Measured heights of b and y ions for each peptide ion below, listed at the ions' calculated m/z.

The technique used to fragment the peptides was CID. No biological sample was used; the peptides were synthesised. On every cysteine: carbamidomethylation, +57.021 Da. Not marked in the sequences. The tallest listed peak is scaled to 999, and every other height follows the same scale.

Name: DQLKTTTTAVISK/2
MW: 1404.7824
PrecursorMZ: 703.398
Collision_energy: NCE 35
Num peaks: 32
234.145 100 y2+
244.093 230 b2+
347.229 150 y3+
357.177 160 b3+
360.219 20 y7++
410.742 20 y8++
445.235 20 b8++
446.297 70 y4+
461.266 20 y9++
480.753 30 b9++
485.272 70 b4+
517.334 70 y5+
525.314 150 y10++
530.288 40 b10++
581.856 260 y11++
586.320 140 b5+
586.830 60 b11++
618.382 100 y6+
630.346 220 b12++
645.885 470 y12++
687.367 80 b6+
719.430 110 y7+
788.415 40 b7+
820.477 310 y8+
889.463 50 b8+
921.525 999 y9+
960.500 130 b9+
1049.620 350 y10+
1059.568 170 b10+
1162.704 160 y11+
1172.652 120 b11+
1259.684 40 b12+

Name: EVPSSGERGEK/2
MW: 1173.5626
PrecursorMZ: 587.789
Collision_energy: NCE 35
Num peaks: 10
473.733 999 y9++
489.278 30 y4+
514.736 20 b10++
523.267 180 y10++
557.257 20 b6+
675.342 20 y6+
762.374 10 y7+
849.406 20 y8+
946.459 100 y9+
1028.464 30 b10+

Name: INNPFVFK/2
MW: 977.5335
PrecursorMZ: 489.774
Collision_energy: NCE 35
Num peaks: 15
147.113 20 y1+
228.134 579 b2+
294.181 220 y2+
319.189 10 y5++
342.177 190 b3+
376.211 40 y6++
393.250 70 y3+
433.232 30 y7++
540.318 40 y4+
586.298 40 b5+
637.371 689 y5+
685.367 100 b6+
751.414 999 y6+
832.435 40 b7+
865.457 250 y7+

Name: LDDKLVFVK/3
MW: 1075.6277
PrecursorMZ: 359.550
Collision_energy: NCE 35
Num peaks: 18
147.113 50 y1+
197.128 30 y3++
229.118 110 b2+
246.181 60 y2+
293.166 20 b5++
303.205 30 y5++
342.700 100 b6++
344.145 20 b3+
367.252 40 y6++
393.250 290 y3+
416.234 30 b7++
424.766 370 y7++
472.240 40 b4+
482.279 999 y8++
492.318 80 y4+
585.324 40 b5+
605.402 30 y5+
684.393 20 b6+

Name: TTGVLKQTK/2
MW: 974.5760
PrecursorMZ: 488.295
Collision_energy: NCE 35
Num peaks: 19
147.113 40 y1+
203.103 200 b2+
248.160 70 y2+
260.124 100 b3+
309.203 50 y5++
359.193 240 b4+
376.219 120 y3+
387.248 999 y7++
415.243 20 b8++
437.771 529 y8++
472.277 90 b5+
504.314 280 y4+
600.372 80 b6+
617.398 759 y5+
716.466 110 y6+
728.430 80 b7+
773.488 839 y7+
829.478 100 b8+
874.536 20 y8+

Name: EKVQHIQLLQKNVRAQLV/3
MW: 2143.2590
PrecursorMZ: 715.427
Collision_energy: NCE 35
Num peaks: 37
231.170 20 y2+
311.669 40 b5++
357.213 80 b3+
400.243 100 y7++
430.266 40 y4+
432.240 40 b7++
464.290 80 y8++
485.272 20 b4+
528.320 60 y9++
545.324 60 b9++
584.862 120 y10++
586.367 160 y5+
609.354 100 b10++
622.331 220 b5+
641.404 140 y11++
673.401 80 b11++
685.436 160 y6+
705.433 120 y12++
730.423 40 b12++
735.415 799 b6+
761.975 360 y13++
779.957 80 b13++
799.478 500 y7+
830.504 799 y14++
858.007 40 b14++
863.473 40 b7+
893.526 40 b15++
894.534 619 y15++
927.573 260 y8+
944.068 999 y16++
957.555 240 b16++
976.557 40 b8+
1014.097 140 b17++
1055.632 160 y9+
1089.641 60 b9+
1168.716 40 y10+
1217.700 40 b10+

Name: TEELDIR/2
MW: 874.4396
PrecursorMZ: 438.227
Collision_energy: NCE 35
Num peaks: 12
175.119 30 y1+
231.098 370 b2+
288.203 390 y2+
360.140 130 b3+
387.703 30 y6++
403.230 100 y3+
473.224 50 b4+
516.314 180 y4+
588.251 250 b5+
645.357 999 y5+
701.335 10 b6+
774.399 20 y6+

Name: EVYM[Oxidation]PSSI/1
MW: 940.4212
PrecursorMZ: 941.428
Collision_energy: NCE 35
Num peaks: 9
392.182 60 b3+
403.219 999 y4+
539.217 579 b4+
550.254 260 y5+
636.270 30 b5+
713.317 410 y6+
723.302 100 b6+
810.334 390 b7+
812.386 10 y7+

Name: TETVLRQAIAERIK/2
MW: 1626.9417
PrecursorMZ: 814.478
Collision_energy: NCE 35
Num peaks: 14
416.298 143 y3+
599.375 48 y10++
616.378 95 y5+
684.883 856 b12++
699.433 999 y12++
700.399 333 b6+
729.462 143 y6+
741.425 285 b13++
800.499 143 y7+
928.557 143 y8+
1012.579 95 b9+
1083.616 95 b10+
1084.659 48 y9+
1212.658 285 b11+

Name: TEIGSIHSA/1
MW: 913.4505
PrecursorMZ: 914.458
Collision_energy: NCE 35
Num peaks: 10
314.146 330 y3+
427.230 50 y4+
488.235 20 b5+
514.262 30 y5+
571.283 150 y6+
601.319 70 b6+
684.367 490 y7+
738.378 829 b7+
813.410 10 y8+
825.410 999 b8+

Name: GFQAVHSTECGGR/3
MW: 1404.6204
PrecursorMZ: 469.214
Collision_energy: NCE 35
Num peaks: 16
205.097 110 b2+
225.100 20 y4++
289.162 50 y3+
333.156 70 b3+
383.661 20 y7++
404.193 50 b4+
414.704 60 b8++
449.193 130 y4+
452.191 100 y8++
479.225 70 b9++
501.725 100 y9++
503.261 20 b5+
537.243 370 y10++
559.240 60 b10++
578.235 50 y5+
601.273 999 y11++

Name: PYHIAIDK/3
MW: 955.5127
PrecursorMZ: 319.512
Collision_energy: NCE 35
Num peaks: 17
147.113 110 y1+
199.595 120 b3++
223.634 30 y4++
256.137 120 b4++
261.123 40 b2+
262.140 110 y2+
280.176 190 y5++
291.655 320 b5++
348.197 90 b6++
375.224 390 y3+
398.182 490 b3+
405.711 330 b7++
430.237 999 y7++
446.261 400 y4+
511.266 110 b4+
559.345 70 y5+
582.303 80 b5+